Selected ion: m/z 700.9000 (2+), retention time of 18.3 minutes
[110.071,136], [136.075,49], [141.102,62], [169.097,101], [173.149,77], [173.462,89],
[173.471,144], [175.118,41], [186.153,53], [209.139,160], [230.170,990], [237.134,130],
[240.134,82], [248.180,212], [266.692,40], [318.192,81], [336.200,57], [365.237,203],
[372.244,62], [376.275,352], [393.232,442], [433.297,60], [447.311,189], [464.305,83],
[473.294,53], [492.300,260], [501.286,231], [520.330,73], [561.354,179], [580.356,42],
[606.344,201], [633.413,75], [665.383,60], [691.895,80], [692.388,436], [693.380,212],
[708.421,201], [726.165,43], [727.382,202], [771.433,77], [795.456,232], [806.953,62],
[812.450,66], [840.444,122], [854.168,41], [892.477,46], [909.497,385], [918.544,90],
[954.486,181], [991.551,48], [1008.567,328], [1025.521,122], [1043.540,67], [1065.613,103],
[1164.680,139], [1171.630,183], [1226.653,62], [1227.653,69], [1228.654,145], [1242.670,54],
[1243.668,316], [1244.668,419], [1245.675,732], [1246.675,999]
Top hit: (tmt)-YVNSFNAK(tmt) (almost certain, 99%)
PTMs: a TMT 6/10/11-plex tag on the N-terminus and a TMT 6/10/11-plex tag on K8; Elemental formula: C59[13C]8H103N13[15N]2O17; Precursor mass error: -0.8 ppm; Bonds covered: 7 of 7; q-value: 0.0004; Protein's organism: Chaetomium thermophilum; Precursor neutral mass: 1399.785 Da; Order taken from the database: none
Interpreted peaks:
136.08 imm. Y
230.17 cleaved tag
365.24 a(1)
376.28 y(1)
393.23 b(1)
447.31 y(2)
464.31 a(2)
492.30 b(2)
561.35 y(3)
606.34 b(3)
665.38 a(4)
691.90 precursor-18^2
692.39 precursor-17^2
693.38 b(4)
708.42 y(4)
795.46 y(5)
812.45 a(5)
840.44 b(5)
892.48 y(6)-17
909.50 y(6)
954.49 b(6)
1008.57 y(7)
1025.52 b(7)

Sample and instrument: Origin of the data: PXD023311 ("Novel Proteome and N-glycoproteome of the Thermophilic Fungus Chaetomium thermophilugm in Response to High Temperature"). Taxonomy: Thermochaetoides thermophila. Conditions of this sample: strain: CGMCC 3.17990; material: mycelium; medium: CCM medium; time: 3 days growth; temperature: 30, 50 and 55 °C mixed in one TMT set; fraction: 2. Cleavage enzyme: trypsin. The instrument in this experiment was Q Exactive Plus; ions were fragmented by HCD.